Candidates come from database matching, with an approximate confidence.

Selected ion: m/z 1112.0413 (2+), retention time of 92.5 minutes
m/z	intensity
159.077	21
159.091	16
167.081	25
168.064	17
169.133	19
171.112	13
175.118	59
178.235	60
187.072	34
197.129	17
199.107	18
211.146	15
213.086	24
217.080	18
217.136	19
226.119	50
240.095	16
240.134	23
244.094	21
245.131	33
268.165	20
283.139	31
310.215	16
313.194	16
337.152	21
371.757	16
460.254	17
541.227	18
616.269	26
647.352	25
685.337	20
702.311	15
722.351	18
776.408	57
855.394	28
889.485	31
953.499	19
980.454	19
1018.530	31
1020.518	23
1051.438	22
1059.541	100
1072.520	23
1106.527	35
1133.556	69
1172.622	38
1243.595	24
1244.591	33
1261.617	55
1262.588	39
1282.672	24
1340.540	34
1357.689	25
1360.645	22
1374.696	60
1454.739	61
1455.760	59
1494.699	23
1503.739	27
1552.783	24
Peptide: LMLFS(+79.97)PPGQLPQSLSSPSTR - 0.90
Modified residues: phosphorylation on S5; Protein match: Hamartin (Tsc1, Q9EP53); Residues: 317-336; Measured neutral mass: 2222.068 Da; Order taken from the database: L1-M2, L3-S5, P6-Q9, P11-S16, P17-T19
Ions assigned:
159.077	21	n/a
159.091	16	n/a
167.081	25	n/a
168.064	17	n/a
169.133	19	n/a
171.112	13	n/a
175.118	59	y1
178.235	60	n/a
187.072	34	n/a
197.129	17	n/a
199.107	18	n/a
211.146	15	n/a
213.086	24	n/a
217.080	18	n/a
217.136	19	a2
226.119	50	n/a
240.095	16	n/a
240.134	23	n/a
244.094	21	n/a
245.131	33	b2
268.165	20	n/a
283.139	31	PGQ internal
310.215	16	n/a
313.194	16	n/a
337.152	21	n/a
371.757	16	n/a
460.254	17	y4
541.227	18	n/a
616.269	26	n/a
647.352	25	n/a
685.337	20	n/a
702.311	15	n/a
722.351	18	n/a
776.408	57	y15^2+
855.394	28	n/a
889.485	31	n/a
953.499	19	n/a
980.454	19	n/a
1018.530	31	n/a
1020.518	23	n/a
1051.438	22	n/a
1059.541	100	y10
1072.520	23	n/a
1106.527	35	n/a
1133.556	69	n/a
1172.622	38	y11
1243.595	24	b11-H2O
1244.591	33	b11-H2O iso1
1261.617	55	n/a
1262.588	39	n/a
1282.672	24	y12-H2O
1340.540	34	n/a
1357.689	25	n/a
1360.645	22	n/a
1374.696	60	n/a
1454.739	61	n/a
1455.760	59	n/a
1494.699	23	n/a
1503.739	27	n/a
1552.783	24	n/a

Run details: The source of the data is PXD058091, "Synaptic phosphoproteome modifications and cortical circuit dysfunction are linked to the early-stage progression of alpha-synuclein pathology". The sample analysed here came from Mus musculus. Sample details: strain: C57; material: sensorimotor cortex homogenate; treatment: alpha-synuclein preformed fibrils; time: 3 months post-injection; extract: phosphopeptide enrichment (PolyMAC). Digestion protease: trypsin. Which instrument and fragmentation? Orbitrap Fusion Lumos and HCD.